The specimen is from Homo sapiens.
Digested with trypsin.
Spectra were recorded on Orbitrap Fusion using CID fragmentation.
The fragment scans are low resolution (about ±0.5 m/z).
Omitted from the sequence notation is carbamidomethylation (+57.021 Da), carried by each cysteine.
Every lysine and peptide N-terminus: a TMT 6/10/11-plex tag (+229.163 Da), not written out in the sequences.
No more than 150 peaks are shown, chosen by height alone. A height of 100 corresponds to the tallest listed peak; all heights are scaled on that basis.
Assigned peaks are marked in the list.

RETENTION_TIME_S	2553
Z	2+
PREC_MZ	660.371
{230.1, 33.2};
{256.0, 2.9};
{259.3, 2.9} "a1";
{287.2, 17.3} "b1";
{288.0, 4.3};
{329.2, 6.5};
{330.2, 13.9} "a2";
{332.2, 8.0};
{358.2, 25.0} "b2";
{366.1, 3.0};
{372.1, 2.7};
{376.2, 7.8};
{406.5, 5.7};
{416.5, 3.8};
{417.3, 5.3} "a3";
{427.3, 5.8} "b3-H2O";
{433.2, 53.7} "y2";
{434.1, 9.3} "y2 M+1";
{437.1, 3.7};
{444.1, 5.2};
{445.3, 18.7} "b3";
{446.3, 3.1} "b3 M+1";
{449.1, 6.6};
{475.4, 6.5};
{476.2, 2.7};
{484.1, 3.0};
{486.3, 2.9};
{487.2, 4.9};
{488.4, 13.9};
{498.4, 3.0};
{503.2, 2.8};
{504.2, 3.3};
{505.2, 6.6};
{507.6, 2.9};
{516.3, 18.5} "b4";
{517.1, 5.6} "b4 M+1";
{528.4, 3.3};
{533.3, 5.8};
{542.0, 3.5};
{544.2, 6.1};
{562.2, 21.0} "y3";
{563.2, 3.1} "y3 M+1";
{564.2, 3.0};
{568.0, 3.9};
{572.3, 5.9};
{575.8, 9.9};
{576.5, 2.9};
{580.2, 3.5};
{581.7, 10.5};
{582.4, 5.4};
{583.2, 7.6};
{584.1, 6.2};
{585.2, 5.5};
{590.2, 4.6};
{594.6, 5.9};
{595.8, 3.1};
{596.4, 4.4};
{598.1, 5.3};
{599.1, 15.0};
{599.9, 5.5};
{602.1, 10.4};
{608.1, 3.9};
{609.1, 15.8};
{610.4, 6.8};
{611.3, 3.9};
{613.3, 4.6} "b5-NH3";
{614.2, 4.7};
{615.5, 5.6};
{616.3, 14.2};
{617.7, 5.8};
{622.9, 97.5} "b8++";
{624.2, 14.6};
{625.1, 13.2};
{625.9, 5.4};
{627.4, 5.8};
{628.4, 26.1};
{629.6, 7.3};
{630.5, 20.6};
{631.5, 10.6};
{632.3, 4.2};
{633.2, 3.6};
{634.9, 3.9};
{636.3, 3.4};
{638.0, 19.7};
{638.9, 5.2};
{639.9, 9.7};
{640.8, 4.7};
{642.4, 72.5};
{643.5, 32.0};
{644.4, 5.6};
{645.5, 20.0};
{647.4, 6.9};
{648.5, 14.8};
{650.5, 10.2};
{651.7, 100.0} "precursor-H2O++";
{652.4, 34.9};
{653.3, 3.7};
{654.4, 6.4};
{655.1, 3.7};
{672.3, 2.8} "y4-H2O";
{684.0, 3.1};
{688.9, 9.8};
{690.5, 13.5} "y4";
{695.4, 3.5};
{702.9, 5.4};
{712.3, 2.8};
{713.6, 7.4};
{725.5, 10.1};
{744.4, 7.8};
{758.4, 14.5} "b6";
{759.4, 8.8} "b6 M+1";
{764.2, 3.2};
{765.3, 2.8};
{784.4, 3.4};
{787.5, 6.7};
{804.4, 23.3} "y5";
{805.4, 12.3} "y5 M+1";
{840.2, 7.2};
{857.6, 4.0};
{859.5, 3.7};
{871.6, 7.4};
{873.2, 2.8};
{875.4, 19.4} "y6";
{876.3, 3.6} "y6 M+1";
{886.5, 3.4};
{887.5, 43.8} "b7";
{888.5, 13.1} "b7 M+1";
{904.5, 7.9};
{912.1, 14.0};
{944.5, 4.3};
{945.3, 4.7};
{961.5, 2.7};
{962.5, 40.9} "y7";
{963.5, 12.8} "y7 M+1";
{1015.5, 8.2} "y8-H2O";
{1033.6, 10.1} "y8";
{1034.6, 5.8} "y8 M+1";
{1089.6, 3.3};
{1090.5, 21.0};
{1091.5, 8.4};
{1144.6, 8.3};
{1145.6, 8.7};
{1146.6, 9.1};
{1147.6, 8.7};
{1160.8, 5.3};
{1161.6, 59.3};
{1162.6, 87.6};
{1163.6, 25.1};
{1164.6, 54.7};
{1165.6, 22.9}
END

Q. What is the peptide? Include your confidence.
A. {"GASANQEKG": "99%"}

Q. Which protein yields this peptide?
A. Protein AF-17 (MLLT6, P55198), residues 1085 to 1093.